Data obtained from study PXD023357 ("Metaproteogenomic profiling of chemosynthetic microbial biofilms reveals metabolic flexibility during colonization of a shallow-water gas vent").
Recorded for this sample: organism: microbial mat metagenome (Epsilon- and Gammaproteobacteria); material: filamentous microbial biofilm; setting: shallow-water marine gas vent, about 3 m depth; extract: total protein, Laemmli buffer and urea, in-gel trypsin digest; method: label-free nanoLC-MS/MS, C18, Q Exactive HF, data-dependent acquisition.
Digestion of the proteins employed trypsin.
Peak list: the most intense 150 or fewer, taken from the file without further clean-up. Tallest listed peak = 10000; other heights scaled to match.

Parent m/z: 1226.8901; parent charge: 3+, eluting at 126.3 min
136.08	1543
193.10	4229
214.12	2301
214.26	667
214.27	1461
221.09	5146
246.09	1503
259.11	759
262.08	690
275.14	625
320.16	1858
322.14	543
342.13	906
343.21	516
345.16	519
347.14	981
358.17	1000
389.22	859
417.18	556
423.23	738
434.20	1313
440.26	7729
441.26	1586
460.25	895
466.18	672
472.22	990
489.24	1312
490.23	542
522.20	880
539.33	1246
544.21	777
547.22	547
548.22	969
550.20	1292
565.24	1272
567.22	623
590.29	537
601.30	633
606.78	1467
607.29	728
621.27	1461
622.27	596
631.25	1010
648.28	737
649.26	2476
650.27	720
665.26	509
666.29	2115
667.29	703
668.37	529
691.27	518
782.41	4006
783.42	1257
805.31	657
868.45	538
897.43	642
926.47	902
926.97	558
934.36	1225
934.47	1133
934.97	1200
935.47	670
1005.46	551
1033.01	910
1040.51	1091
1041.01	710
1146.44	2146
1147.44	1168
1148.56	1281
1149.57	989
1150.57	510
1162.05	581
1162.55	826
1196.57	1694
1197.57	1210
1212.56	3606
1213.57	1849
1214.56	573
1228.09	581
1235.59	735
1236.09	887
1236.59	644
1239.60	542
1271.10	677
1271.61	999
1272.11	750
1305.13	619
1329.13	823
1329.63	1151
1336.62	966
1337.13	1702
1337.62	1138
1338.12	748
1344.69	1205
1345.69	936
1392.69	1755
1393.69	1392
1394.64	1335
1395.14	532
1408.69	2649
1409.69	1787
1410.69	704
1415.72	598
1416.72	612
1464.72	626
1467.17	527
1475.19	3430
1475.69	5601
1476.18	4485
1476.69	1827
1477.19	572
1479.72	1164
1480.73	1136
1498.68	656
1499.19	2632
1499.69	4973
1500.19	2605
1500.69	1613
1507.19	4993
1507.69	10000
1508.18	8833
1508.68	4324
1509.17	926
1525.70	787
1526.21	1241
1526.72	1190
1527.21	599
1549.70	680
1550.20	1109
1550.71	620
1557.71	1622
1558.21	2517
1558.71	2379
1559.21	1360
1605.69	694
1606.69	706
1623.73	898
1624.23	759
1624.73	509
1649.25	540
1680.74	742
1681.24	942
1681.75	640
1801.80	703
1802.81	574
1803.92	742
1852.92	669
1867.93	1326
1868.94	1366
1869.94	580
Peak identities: y3 +PAR = 343.21 | y4 +P = 440.26 | y5 +V = 539.33 | y6 +E = 668.37 | y7 +N = 782.41 | y8 +D = 897.43 | y11 +PAM = 1196.57 | y13 +PV = 1392.69 | y17^2+ = 926.47 | b2 +GY = 221.09 | b3 +V = 320.16 | y4-NH3 = 423.23 | b6-H2O = 691.27 | a2 = 193.10 | int PED = 342.13 | int PYK = 389.22 | int PYKA = 460.25 | int PEDMA = 544.21 | int PDPYK = 601.30 | immonium Y = 136.08 | y4 isotope = 441.26 | y7 isotope = 783.42 | y17^2+ isotope = 926.97 | y11 isotope = 1197.57 | y13 isotope = 1393.69
Call: GYVEMT(fo)PEDMAFSEPDPYKAPVPAMDNEVPPAR - long shot, 30%; GYVEMTPEDMAFS(fo)EPDPYKAPVPAMDNEVPPAR - long shot, 10%; other - toss-up, 60%
Same sequence; the site is what is uncertain.
Observed mass: 3677.648 Da